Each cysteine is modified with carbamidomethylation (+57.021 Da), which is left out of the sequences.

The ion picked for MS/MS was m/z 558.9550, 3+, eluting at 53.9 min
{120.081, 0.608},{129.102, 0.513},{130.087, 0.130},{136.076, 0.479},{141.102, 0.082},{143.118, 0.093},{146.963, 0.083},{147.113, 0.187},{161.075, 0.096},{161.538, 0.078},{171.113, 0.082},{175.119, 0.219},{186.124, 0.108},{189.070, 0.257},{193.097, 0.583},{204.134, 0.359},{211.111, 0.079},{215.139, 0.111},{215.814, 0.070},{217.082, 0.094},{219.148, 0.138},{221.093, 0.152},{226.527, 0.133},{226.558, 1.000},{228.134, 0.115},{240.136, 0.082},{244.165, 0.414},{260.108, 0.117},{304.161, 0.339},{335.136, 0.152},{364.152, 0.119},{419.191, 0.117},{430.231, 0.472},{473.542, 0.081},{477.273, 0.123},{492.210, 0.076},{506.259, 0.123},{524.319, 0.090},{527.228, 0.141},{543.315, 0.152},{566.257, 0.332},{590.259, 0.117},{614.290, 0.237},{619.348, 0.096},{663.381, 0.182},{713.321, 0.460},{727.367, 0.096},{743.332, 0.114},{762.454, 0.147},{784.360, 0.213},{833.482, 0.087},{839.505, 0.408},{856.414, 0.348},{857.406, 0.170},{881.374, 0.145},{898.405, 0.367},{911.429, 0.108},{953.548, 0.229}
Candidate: MGATDFVNPAKLPEGK
Probability: 0.99
Modifications: none
Precursor error: -0.9 ppm
Intensity explained: 32%
Measured neutral mass: 1673.843 Da
Order not fixed by the main ion series: M1-G2, T4-V7, P9-K11, P13-E14
Fragment matches: 147.113: y1 +K | 204.134: y2 +G | 430.231: y4 +PE | 543.315: y5 +L | 839.505: y8 +PAK | 953.548: y9 +N | 477.273: y9(2+) | 189.070: b2 +MG | 260.108: b3 +A | 129.102: y1-18 | 130.087: y1-17 | 186.124: y2-18 | 727.367: b14-18(2+) | 161.075: a2 | 364.152: int(TDF) | 120.081: imm. F
Looks chimeric with: GYNAFFDER, charge 2, m/z 559.75; its peaks: 175.119: y1 | 221.093: b2 | 304.161: y2 | 335.136: b3 | 419.191: y3 | 566.257: y4 | 784.360: y6 | 898.405: y7

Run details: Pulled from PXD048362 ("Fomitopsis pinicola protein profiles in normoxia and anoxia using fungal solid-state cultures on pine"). Sample organism: Fomitopsis pinicola. The digest was prepared with trypsin. Measurements were performed with Orbitrap Exploris 480 as the instrument.